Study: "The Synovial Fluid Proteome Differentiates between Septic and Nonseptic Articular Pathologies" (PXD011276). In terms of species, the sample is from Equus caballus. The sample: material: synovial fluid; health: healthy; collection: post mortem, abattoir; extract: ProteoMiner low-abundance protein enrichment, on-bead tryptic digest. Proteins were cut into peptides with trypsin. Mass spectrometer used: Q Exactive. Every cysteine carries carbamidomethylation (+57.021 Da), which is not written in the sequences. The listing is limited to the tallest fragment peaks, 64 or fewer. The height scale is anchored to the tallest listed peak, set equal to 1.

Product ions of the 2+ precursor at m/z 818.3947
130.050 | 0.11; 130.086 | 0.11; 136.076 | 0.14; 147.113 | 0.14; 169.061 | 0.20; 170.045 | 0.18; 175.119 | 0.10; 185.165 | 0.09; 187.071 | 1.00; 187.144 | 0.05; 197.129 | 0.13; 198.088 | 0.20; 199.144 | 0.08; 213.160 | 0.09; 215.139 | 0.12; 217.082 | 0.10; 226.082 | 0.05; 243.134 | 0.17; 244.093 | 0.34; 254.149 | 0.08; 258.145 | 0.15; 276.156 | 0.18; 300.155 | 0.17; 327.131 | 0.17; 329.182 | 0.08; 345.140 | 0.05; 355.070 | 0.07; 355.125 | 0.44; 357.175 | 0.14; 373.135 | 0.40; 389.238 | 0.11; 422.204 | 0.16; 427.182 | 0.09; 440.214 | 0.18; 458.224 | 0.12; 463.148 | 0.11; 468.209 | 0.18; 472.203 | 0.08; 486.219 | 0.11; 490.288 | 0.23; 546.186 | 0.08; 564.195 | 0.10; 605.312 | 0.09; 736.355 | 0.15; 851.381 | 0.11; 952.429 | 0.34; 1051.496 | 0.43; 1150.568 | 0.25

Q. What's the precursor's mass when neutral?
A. 1634.775 Da; that is (m/z − 1.00728) times 2.

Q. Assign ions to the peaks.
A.
147.113 → y1
276.156 → y2
389.238 → y3
490.288 → y4
605.312 → y5
736.355 → y6
851.381 → y7
952.429 → y8
1051.496 → y9
1150.568 → y10
187.071 → b2
244.093 → b3
373.135 → b4
486.219 → b5
130.086 → y1-NH3
258.145 → y2-H2O
169.061 → b2-H2O
226.082 → b3-H2O
355.125 → b4-H2O
468.209 → b5-H2O
345.140 → a4
458.224 → a5
185.165 → int IV-CO
187.144 → int TI-CO
197.129 → int TI-H2O
199.144 → int VV
213.160 → int IV
215.139 → int TI
217.082 → int TD
243.134 → int EI
300.155 → int GEI
357.175 → int GGEI
463.148 → int TDMD

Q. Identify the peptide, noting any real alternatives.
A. EGGEIVVTDMDTIEK
Probability correct: 0.99

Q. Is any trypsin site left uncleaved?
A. Count: 0.

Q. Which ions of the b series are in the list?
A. b2, b3, b4 and b5.

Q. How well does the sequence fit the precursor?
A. Calculation gives m/z 818.3927, hence an error of +2.4 ppm.

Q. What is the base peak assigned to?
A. Peak m/z 187.071 -> b2: the first 2 residues (EG), charge 1+.